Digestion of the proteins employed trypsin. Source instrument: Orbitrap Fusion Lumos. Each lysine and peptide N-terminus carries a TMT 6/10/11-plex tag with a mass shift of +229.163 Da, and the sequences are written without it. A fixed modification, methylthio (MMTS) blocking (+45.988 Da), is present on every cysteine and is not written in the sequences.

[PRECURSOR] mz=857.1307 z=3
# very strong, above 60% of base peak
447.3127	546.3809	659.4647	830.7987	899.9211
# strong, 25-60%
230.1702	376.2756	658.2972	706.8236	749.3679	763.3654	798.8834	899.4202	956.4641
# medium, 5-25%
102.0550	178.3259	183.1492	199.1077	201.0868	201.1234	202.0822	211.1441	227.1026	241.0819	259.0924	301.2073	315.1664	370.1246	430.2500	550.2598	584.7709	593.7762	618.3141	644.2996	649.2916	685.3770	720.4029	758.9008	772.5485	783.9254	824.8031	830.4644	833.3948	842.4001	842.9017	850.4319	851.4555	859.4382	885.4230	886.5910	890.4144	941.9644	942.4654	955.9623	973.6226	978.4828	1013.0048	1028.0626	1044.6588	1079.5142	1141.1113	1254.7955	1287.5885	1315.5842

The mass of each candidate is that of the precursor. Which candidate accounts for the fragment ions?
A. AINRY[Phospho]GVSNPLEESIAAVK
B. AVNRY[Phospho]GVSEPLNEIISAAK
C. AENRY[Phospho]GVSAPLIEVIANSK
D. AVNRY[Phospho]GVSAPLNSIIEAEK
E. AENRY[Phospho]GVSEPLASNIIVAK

(E)

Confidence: 99%
Ions assigned:
102.0550,imm. E
183.1492,PL-CO internal
199.1077,EP-CO internal
202.0822,SN internal
211.1441,PL internal
227.1026,EP internal
230.1702,tag ion
301.2073,b1
315.1664,SNI internal
376.2756,y1
430.2500,b2
447.3127,y2
546.3809,y3
550.2598,b7²⁺
584.7709,b8-H2O²⁺
593.7762,b8²⁺
649.2916,b9-H2O²⁺
658.2972,b9²⁺
659.4647,y4
706.8236,b10²⁺
763.3654,b11²⁺
772.5485,y5
798.8834,b12²⁺
833.3948,b13-H2O²⁺
842.4001,b13²⁺
842.9017,b13²⁺+i
851.4555,prec-NH3³⁺
886.5910,y6
890.4144,b14-H2O²⁺
899.4202,b14²⁺
899.9211,b14²⁺+i
955.9623,b15²⁺
956.4641,b15²⁺+i
973.6226,y7
1044.6588,y8
1254.7955,y10
1287.5885,a9
1315.5842,b9